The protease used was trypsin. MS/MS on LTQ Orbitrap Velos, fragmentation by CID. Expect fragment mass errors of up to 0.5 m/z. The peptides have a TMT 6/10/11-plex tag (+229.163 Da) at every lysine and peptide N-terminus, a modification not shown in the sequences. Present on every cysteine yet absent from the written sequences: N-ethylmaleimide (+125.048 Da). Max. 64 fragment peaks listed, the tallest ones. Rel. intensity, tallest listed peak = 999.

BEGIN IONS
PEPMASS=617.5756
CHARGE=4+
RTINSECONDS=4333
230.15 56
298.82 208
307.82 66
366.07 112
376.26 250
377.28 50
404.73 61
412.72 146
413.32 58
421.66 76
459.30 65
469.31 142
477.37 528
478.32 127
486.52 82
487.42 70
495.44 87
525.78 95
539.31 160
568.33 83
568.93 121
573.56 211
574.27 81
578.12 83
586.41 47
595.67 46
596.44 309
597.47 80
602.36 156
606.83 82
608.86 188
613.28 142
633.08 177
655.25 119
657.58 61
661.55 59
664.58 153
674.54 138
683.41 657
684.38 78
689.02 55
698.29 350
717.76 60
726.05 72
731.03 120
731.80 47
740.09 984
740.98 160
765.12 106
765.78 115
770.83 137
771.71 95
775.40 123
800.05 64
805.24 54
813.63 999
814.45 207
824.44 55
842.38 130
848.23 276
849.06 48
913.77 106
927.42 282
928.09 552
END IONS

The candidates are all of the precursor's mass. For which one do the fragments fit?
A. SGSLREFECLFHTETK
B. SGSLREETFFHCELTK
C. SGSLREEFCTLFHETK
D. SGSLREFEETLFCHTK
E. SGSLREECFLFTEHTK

The answer is D.

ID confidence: secure, 99%
Annotated peaks: y1 at 376.26, y2 at 477.37, y3(2+) at 307.82, y4 at 842.38, y7(2+) at 602.36, b4 at 574.27, b8(2+) at 568.33, b9(2+) at 633.08, b10(2+) at 683.41, b11(2+) at 740.09, b12(2+) at 813.63, b13(2+) at 927.42, b14(3+) at 664.58, b15(3+) at 698.29, y2-18 at 459.30, y4-18 at 824.44, b10-18(2+) at 674.54, p-18(4+) at 613.28, y1 isotope at 377.28, y2 isotope at 478.32